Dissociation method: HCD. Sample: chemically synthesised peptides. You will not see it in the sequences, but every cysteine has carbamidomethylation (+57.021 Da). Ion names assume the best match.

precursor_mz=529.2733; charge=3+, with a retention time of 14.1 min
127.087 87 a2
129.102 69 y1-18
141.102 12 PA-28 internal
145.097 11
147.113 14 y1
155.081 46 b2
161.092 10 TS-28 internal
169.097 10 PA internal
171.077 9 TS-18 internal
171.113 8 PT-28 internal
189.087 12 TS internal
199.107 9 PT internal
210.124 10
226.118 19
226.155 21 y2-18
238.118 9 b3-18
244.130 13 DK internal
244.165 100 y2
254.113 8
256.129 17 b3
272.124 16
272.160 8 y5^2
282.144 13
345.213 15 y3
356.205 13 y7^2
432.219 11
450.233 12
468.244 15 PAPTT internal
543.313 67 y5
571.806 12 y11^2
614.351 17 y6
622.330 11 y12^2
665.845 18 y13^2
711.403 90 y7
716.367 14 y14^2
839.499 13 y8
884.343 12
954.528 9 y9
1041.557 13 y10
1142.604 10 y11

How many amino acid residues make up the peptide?
Length: 16 residues.

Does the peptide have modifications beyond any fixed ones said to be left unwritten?
Modifications to report: none.

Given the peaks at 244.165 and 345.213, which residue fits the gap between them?
The spacing comes out at 101.048. That corresponds to threonine (T), residue mass 101.048.

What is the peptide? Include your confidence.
{"GPTSTTSDKPAPTTPK": 0.99}

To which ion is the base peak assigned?
At m/z 244.165 the ion is y2, which denotes the last 2 residues (PK), charge 1+.

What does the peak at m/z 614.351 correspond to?
Peak at m/z 614.351, assigned y6: the last 6 residues (APTTPK), charge 1+.

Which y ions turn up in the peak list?
y1, y2, y3, y5, y6, y7, y8, y9, y10, y11, y12, y13 and y14.

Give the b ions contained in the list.
b2 and b3.